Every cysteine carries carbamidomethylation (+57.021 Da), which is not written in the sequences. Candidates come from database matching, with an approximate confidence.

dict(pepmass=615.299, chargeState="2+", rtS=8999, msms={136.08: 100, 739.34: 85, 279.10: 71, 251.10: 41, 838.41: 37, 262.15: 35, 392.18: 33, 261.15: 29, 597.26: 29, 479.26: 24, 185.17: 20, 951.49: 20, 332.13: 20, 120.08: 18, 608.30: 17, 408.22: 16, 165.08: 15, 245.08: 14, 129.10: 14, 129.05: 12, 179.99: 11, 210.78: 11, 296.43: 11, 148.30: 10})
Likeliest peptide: YDLVMEAFGGK
Chance of being right: 99%
Next best: none
PTMs: none; Molecular formula: C56H84N12O17S; Matched intensity: 76%; Backbone bonds with an ion: 7 of 10; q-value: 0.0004; Organism: Physcomitrium patens; Neutral mass: 1228.583 Da; Order not shown by the fragments: Y1-D2, G9-K11
Ion assignments: immonium F = 120.08 | y1-H2O = 129.10 | immonium Y = 136.08 | a2 = 251.10 | y3 = 261.15 | b2 = 279.10 | int(MEA) = 332.13 | b3 = 392.18 | y4 = 408.22 | y5 = 479.26 | y6 = 608.30 | y7 = 739.34 | y8 = 838.41 | y9 = 951.49

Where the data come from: Material from Physcomitrium patens was analysed. The sample: material: protonema; treatment: low light; mixed genotypes: wild type background (plastid roGFP2 sensor line) and gr1 knockout. Protease used: trypsin. Data were collected with HCD fragmentation on Q Exactive.